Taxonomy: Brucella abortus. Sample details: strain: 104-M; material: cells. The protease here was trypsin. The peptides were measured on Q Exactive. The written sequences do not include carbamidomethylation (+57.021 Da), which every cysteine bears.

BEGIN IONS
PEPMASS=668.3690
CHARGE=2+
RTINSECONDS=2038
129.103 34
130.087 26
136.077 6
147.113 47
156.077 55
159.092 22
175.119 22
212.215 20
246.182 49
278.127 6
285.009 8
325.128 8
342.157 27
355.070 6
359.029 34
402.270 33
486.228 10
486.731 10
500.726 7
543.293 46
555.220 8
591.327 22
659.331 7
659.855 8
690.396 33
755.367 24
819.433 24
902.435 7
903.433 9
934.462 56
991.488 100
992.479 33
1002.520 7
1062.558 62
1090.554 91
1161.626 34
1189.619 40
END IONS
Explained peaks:
y1 +K: 147.113
y2 +V: 246.182
y4 +GV: 402.270
b5: 591.327
b6 +V: 690.396
b7 +E: 819.433
b8 +D: 934.462
b9 +G: 991.488
b10 +V: 1090.554
b11 +V: 1189.619
y1-H2O: 129.103
y1-NH3: 130.087
y11-H2O: 1161.626
a10: 1062.558
parent-NH3²⁺: 659.855
imm Y: 136.077
Putative peptide: RYSAIVEDGVVK
P(correct): 99%
Modified residues: none; Molecular formula: C59H98N16O19; Monoisotopic mass: 1334.7194 Da; Mass error: +3.0 ppm; Explained intensity: 64%; Bond coverage: 7 of 11; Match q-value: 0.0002; From protein: Glutathione-dependent peroxiredoxin (BruAb1_0500, Q57EP3)